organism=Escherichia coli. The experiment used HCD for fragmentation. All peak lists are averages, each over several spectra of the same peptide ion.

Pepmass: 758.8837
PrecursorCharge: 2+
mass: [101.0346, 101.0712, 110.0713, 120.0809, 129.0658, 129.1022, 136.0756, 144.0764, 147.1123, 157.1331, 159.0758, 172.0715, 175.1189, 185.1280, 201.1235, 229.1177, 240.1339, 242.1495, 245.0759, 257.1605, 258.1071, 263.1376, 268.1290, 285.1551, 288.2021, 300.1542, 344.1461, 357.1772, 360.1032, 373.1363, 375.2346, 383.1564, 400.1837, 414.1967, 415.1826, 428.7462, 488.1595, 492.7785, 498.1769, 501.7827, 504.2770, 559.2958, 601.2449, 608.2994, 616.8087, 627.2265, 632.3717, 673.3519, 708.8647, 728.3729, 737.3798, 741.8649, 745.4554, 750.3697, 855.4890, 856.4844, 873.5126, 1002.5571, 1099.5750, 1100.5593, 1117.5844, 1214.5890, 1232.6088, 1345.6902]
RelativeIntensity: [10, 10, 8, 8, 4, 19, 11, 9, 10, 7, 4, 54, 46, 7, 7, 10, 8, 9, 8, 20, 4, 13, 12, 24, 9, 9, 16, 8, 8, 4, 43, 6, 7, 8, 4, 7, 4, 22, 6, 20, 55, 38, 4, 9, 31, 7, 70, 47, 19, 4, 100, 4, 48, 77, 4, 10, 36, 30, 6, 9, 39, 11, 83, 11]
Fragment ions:
mz,ion
175.12,y1
288.20,y2
375.23,y3
504.28,y4
632.37,y5
745.46,y6
873.51,y7
1002.56,y8
501.78,y8++
1117.58,y9
559.30,y9++
1232.61,y10
616.81,y10++
1345.69,y11
673.35,y11++
708.86,y12++
101.03,b1
172.07,b2
285.16,b3
400.18,b4
856.48,y7-NH3
428.75,y7-NH3++
492.78,y8-H2O++
1099.58,y9-H2O
1100.56,y9-NH3
1214.59,y10-H2O
608.30,y10-NH3++
144.08,a2
257.16,a3
750.37,prec-NH3++
157.13,int(AL-CO)
185.13,int(AL)
201.12,int(SI)
229.12,int(LD)
242.15,int(QL)
245.08,int(DE)
258.11,int(EQ)
300.15,int(ALD)
344.15,int(LDD)
360.10,int(DDE)
373.14,int(DEQ)
415.18,int(ALDD)
488.16,int(DDEQ)
101.07,imm Q
Leading candidate: (carb)-GALDDEQLKESIR
Match probability: 99%
Modified residues: carbamylation on the N-terminus | Elemental formula: C62H105N19O25 | Calculated mass: 1515.7529 Da | Intensity explained: 80% | Bond coverage: 12 of 12 | Source protein: D-3-phosphoglycerate dehydrogenase (serA, P0A9T0) | Position in protein: 40-52 | Organism: Escherichia coli | Order taken from the database: none